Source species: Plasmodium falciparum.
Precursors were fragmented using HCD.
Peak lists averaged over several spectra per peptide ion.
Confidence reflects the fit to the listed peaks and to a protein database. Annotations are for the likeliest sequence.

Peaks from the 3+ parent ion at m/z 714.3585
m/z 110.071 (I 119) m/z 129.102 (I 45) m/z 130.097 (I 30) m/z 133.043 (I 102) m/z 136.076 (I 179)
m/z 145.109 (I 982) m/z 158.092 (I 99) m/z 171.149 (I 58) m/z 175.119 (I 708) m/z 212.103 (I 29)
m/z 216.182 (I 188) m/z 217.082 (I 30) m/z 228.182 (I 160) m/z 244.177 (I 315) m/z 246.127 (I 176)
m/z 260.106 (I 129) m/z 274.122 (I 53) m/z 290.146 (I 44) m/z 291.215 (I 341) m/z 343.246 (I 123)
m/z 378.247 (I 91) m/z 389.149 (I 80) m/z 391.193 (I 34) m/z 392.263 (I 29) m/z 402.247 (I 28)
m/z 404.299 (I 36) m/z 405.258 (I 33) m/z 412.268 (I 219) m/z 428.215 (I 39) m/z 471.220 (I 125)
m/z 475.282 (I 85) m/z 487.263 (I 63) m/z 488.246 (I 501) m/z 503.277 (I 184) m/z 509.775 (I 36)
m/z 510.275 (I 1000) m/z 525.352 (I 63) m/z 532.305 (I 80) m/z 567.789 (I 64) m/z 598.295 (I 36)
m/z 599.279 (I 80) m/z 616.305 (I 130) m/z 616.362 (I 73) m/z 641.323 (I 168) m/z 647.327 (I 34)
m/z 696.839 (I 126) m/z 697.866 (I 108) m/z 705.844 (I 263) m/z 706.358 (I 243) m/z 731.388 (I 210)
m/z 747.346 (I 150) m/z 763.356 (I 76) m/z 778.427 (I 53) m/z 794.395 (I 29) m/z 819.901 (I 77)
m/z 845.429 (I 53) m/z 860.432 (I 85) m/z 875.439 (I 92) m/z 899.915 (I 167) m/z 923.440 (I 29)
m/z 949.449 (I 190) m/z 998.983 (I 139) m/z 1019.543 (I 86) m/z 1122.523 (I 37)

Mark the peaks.
175.119 y1; 290.146 y2; 391.193 y3; 488.246 y4; 616.305 y5; 747.346 y6; 1019.543 y7; 510.275 y7²⁺; 567.789 y8²⁺; 641.323 y9²⁺; 705.844 y10²⁺; 819.901 y12²⁺; 899.915 y13²⁺; 949.449 y14²⁺; 244.177 b1; 343.246 b2; 503.277 b3; 616.362 b4; 731.388 b5; 860.432 b6; 1122.523 b8; 697.866 b9²⁺; 158.092 y1-NH3; 471.220 y4-NH3; 598.295 y5-H2O; 599.279 y5-NH3; 696.839 y10-H2O²⁺; 216.182 a1; 475.282 a3; 217.082 int(TD); 246.127 int(C[+57.0215]I-CO); 260.106 int(VC[+57.0215]); 274.122 int(C[+57.0215]I); 389.149 int(C[+57.0215]ID); 532.305 int(K[+144.1021]MQ); 647.327 int(DK[+144.1021]MQ); 133.043 immonium C(cam); 145.109 cleaved tag

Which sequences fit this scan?
[+144.1021]-VVC[+57.0215]IDEFDK[+144.1021]MQPTDR (firm)